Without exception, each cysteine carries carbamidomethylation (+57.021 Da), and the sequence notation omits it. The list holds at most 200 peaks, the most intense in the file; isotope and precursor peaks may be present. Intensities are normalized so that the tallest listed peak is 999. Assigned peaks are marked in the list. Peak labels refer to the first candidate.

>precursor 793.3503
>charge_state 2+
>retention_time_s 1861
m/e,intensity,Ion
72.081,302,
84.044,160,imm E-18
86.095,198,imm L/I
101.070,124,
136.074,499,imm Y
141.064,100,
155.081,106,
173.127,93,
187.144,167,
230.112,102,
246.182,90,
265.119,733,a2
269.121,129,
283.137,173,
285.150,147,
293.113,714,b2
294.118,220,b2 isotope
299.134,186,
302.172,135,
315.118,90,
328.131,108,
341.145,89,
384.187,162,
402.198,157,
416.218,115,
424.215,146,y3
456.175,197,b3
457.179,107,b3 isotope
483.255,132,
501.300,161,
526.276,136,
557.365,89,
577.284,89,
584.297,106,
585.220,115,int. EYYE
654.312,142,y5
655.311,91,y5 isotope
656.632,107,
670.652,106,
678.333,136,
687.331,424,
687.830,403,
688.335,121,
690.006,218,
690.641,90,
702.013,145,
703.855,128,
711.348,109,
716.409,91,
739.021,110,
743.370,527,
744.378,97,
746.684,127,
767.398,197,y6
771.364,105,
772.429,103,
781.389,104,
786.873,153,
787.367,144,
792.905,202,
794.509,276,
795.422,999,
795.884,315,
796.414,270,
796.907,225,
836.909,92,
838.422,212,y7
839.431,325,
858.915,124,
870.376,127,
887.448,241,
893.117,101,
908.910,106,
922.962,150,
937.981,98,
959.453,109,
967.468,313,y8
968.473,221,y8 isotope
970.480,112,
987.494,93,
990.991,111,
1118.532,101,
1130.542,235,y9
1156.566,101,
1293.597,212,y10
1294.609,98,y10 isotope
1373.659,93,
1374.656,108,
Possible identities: {"YEYYEALTEYNK": "near certain, 99%"}
PTMs: none; Formula: C74H100N14O25; Calculated mass: 1584.6984 Da; Bonds covered: 7 of 11; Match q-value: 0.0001; Measured neutral mass: 1584.686 Da

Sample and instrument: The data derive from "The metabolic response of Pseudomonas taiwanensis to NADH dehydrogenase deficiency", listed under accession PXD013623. Sample: Pseudomonas taiwanensis. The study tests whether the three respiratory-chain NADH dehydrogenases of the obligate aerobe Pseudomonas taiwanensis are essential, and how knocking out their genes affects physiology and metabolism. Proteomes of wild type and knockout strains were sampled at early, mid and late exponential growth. Sample details: strain: VLB120; material: cells. Proteolytic enzyme: trypsin. Analysis was carried out on 6550 iFunnel Q-TOF LC/MS.